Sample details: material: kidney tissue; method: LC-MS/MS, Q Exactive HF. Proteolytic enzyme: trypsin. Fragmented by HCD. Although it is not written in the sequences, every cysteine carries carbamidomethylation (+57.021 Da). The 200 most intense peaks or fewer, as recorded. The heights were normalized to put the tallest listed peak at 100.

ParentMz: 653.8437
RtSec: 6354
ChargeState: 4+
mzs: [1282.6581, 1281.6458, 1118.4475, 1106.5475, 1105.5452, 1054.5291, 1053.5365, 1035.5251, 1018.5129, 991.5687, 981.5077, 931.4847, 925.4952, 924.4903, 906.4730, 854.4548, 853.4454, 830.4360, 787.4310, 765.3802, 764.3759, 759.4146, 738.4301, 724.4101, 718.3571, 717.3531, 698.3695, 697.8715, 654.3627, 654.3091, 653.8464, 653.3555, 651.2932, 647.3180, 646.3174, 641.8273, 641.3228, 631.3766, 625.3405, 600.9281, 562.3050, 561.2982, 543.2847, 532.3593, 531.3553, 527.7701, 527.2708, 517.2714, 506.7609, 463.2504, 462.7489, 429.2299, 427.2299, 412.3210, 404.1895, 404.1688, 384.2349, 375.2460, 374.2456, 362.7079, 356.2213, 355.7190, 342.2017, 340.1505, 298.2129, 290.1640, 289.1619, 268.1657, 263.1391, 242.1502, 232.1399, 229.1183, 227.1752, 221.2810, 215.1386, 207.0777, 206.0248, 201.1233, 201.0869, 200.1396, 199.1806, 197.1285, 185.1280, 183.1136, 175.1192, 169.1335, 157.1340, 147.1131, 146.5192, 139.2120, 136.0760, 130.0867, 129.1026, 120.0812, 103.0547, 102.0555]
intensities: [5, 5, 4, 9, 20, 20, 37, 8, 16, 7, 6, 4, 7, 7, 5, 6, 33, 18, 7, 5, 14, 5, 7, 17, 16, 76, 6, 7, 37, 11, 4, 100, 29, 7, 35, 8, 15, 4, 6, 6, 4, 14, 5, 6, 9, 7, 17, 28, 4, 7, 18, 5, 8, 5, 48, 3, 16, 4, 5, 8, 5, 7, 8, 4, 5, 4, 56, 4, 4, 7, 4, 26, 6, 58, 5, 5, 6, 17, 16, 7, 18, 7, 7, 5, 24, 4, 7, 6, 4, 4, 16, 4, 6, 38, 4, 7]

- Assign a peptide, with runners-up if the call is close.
  GGLRPGSLDAEIDLLSSTLAELN[+0.9840]GGR - 99%

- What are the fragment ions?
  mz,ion
102.0555,immonium E
157.1340,internal-LA-CO
175.1192,y1
183.1136,internal-SL-H2O
185.1280,internal-LA
197.1285,internal-TL-H2O
199.1806,internal-LL-CO
200.1396,a3
201.0869,internal-AE
201.1233,internal-SL
215.1386,internal-TL
227.1752,internal-LL
229.1183,internal-LD
232.1399,y2
289.1619,y3
290.1640,y3 isotope
342.2017,internal-IDL
384.2349,b4
404.1895,y4
427.2299,b9++
462.7489,b10++
463.2504,b10++ isotope
517.2714,y5
527.2708,b11++
527.7701,b11++ isotope
625.3405,b7
641.3228,b13++
641.8273,b13++ isotope
646.3174,y6
647.3180,y6 isotope
653.8464,prec++++
697.8715,b14++
698.3695,b14++ isotope
717.3531,y7
718.3571,y7 isotope
738.4301,b8
830.4360,y8
853.4454,b9
854.4548,b9 isotope
906.4730,b10-H2O
924.4903,b10
925.4952,b10 isotope
931.4847,y9
1018.5129,y10
1035.5251,b11-H2O
1053.5365,b11
1105.5452,y11
1106.5475,y11 isotope
1281.6458,b13
1282.6581,b13 isotope

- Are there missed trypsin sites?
  None present.

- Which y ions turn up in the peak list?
  y1, y2, y3, y4, y5, y6, y7, y8, y9, y10 and y11.

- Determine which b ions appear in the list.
  b4, b7, b8, b9, b10, b11, b13 and b14.